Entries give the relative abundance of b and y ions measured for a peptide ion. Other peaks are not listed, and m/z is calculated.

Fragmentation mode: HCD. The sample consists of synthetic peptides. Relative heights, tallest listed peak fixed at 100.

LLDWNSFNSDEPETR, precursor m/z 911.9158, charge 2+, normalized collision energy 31
175.119 10 y(1)
227.175 25 b(2)
276.167 33 y(2)
342.202 56 b(3)
405.209 5 y(3)
502.262 100 y(4)
528.282 6 b(4)
631.305 62 y(5)
642.325 7 b(5)
729.357 4 b(6)
741.318 1 y(12)^2+
746.332 23 y(6)
833.364 41 y(7)
876.425 1 b(7)
947.406 68 y(8)
1094.475 52 y(9)
1181.507 79 y(10)
1295.550 61 y(11)
1481.629 11 y(12)
1596.656 12 y(13)

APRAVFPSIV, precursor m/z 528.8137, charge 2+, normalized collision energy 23
118.086 37 y(1)
169.097 1 b(2)
231.170 76 y(2)
318.202 2 y(3)
321.690 2 b(6)^2+
325.198 1 b(3)
370.216 19 b(7)^2+
396.235 2 b(4)
413.732 31 b(8)^2+
415.255 80 y(4)
470.274 23 b(9)^2+
495.304 28 b(5)
562.324 13 y(5)
642.372 100 b(6)
739.425 2 b(7)
826.457 81 b(8)
939.541 10 b(9)

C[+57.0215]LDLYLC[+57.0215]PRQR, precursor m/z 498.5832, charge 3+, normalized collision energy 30
175.119 4 y(1)
274.122 5 b(2)
278.669 1 y(4)^2+
358.685 3 y(5)^2+
389.149 5 b(3)
415.227 8 y(6)^2+
496.758 24 y(7)^2+
502.233 1 b(4)
553.300 35 y(8)^2+
556.331 2 y(4)
610.814 100 y(9)^2+
667.356 17 y(10)^2+
716.362 1 y(5)
829.446 1 y(6)

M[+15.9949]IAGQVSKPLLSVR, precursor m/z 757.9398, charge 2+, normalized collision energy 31
175.119 22 y(1)
261.127 46 b(2)
274.187 3 y(2)
332.164 42 b(3)
361.219 18 y(3)
389.185 5 b(4)
474.303 4 y(4)
517.244 22 b(5)
563.851 6 y(10)^2+
592.362 24 y(11)^2+
616.312 13 b(6)
627.880 63 y(12)^2+
684.440 100 y(6)
703.344 5 b(7)
812.535 21 y(7)
899.567 90 y(8)
998.636 50 y(9)
1126.694 14 y(10)
1183.716 53 y(11)
1254.753 46 y(12)